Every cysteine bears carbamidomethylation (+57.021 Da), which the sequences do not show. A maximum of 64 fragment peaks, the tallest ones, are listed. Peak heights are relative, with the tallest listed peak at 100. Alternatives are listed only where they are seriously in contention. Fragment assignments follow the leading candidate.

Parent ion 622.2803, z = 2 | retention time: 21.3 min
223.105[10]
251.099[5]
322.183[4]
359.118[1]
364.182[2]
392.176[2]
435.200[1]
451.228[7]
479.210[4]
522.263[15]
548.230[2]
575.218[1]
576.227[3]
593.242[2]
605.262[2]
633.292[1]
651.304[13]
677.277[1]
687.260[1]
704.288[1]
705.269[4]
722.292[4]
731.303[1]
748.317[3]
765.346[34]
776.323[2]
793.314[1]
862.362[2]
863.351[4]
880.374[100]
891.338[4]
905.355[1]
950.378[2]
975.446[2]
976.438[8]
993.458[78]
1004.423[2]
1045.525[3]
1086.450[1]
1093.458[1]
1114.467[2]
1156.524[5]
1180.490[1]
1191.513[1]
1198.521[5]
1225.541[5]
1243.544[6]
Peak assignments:
  322.183 y2 +FR
  451.228 y3 +E
  522.263 y4 +A
  651.304 y5 +E
  765.346 y6 +N
  880.374 y7 +D
  993.458 y8 +I
  1156.524 y9 +Y
  251.099 b2 +SY
  364.182 b3 +I
  479.210 b4 +D
  722.292 b6 +NE
  633.292 y5-H2O
  748.317 y6-NH3
  862.362 y7-H2O
  863.351 y7-NH3
  975.446 y8-H2O
  976.438 y8-NH3
  576.227 b5-NH3
  704.288 b6-H2O
  705.269 b6-NH3
  905.355 b8-NH3
  223.105 a2
  1243.544 precursor
  359.118 int. DNE
  392.176 int. YID
Proposed peptide: SYIDNEAEFR
Match confidence: 0.99
Modified residues: none | Mass error: -4.5 ppm | Explained intensity: 88% | Source protein: Transaldolase (PDIGIT_LOCUS14027, A0A9W4UTG1) | Position in protein: 278-287 | Observed mass: 1242.546 Da

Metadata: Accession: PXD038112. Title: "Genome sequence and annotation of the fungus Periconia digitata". Source species: Periconia digitata. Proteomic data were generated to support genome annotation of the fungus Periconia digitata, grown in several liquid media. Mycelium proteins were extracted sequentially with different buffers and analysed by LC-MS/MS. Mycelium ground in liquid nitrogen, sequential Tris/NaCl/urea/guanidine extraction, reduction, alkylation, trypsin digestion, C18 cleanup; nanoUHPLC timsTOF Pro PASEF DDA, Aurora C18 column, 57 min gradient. Sample details: strain: Y3 (CNCM I-4278); material: mycelium. Proteins were subjected to digestion with trypsin. Which instrument? timsTOF Pro.